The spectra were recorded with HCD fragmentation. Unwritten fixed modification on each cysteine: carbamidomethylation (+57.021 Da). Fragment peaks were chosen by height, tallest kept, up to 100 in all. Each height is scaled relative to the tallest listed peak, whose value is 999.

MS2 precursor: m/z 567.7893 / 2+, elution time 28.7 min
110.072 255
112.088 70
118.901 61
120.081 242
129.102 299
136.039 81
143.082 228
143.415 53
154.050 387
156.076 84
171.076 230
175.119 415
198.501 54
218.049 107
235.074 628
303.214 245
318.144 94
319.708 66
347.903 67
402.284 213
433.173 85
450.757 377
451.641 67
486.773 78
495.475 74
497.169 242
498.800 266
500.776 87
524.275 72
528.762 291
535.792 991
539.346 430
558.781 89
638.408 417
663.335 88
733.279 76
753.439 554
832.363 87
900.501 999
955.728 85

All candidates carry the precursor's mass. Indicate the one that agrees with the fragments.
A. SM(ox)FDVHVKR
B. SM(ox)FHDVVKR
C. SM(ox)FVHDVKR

(A)
Matched b and y ion counts: 13 for A, 9 for B and 9 for C.

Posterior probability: 0.99
Peaks accounted for:
- 900.501: y7+
- 535.792: parent-CH4SO++
- 235.074: b2+
- 753.439: y6+
- 539.346: y4+
- 638.408: y5+
- 175.119: y1+
- 450.757: y7++
- 110.072: immonium H
- 303.214: y2+
- 497.169: b4+
- 120.081: immonium F
- 171.076: b2-CH4SO+
- 402.284: y3+
- 318.144: b3-CH4SO+
- 558.781: parent-H2O++
- 832.363: b7+
- 433.173: b4-CH4SO+
- 524.275: y8++
- 112.088: immonium R-NH3
- 319.708: y5++